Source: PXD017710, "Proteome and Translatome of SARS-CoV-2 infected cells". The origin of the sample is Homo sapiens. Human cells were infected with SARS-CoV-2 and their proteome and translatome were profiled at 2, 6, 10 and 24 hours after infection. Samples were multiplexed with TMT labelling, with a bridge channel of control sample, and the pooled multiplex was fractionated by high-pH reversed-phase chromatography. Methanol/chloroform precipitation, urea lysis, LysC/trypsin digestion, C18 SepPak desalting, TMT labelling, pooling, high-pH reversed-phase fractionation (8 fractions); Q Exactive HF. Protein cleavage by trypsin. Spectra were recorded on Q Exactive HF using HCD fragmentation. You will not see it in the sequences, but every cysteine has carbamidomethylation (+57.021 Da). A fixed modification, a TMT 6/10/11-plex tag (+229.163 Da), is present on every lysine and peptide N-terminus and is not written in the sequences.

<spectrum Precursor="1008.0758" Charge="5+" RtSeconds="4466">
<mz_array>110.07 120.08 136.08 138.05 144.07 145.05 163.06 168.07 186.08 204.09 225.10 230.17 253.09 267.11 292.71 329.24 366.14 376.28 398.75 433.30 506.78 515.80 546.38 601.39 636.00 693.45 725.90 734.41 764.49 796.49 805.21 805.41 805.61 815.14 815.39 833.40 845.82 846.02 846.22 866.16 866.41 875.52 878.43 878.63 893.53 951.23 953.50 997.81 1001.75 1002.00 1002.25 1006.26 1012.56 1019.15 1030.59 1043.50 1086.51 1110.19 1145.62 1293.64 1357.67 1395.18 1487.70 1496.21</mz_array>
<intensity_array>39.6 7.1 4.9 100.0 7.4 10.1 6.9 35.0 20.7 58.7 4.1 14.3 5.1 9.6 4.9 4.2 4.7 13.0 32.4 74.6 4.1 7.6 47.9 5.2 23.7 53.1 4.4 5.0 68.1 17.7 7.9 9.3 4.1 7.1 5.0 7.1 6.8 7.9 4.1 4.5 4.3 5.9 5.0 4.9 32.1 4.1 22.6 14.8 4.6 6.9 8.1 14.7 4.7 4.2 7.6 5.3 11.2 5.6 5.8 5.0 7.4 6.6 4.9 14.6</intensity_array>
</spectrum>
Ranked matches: no confident match
Measured neutral mass: 5035.343 Da